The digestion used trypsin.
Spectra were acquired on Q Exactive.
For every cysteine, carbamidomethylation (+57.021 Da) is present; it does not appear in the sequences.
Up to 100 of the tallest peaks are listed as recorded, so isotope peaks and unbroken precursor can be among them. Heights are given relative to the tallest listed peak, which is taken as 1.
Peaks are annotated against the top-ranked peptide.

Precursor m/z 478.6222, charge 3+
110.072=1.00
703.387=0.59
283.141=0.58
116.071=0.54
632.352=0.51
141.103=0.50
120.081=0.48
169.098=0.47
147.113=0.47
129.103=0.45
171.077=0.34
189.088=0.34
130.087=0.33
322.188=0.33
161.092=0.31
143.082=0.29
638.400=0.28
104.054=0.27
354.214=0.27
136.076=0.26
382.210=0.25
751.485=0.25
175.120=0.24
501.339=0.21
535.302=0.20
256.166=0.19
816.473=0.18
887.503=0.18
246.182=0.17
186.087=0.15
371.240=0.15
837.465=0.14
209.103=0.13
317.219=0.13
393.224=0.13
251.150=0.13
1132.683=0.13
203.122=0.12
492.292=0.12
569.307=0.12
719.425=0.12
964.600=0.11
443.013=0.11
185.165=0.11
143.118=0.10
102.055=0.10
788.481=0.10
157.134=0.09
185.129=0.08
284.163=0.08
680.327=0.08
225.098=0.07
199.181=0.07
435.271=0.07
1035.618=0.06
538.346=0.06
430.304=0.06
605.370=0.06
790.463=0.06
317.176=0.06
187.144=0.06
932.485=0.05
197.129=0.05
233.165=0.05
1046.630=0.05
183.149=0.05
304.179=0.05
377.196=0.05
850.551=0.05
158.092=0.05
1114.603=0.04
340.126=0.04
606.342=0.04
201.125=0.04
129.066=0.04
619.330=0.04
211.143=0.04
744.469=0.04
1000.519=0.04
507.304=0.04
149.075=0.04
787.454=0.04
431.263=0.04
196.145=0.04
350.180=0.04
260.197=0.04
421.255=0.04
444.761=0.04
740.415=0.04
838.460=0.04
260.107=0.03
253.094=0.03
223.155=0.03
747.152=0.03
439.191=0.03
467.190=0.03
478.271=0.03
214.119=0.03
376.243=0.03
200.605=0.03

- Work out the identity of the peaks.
  y1: 147.113
y2: 246.182
y3: 317.219
y4: 430.304
y5: 501.339
y6: 638.400
y7: 751.485
y7(2+): 376.243
y8: 850.551
y9: 964.600
y11: 1132.683
b2: 189.088
y1-H2O: 129.103
y1-NH3: 130.087
b2-H2O: 171.077
b3-H2O: 284.163
a2: 161.092
internal AIA: 256.166
internal PAN: 283.141
internal LHA: 322.188
internal PANV: 382.210
internal HAIA: 393.224
internal VLHA: 421.255
internal LHAI: 435.271
internal PANVLH: 632.352
immonium H: 110.072

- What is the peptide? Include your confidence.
  STIPANVLHAIAVK
Reliability: 99%

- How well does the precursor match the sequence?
  The error is +3.2 ppm, given a calculated m/z of 478.6207.

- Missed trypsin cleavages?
  The peptide contains none.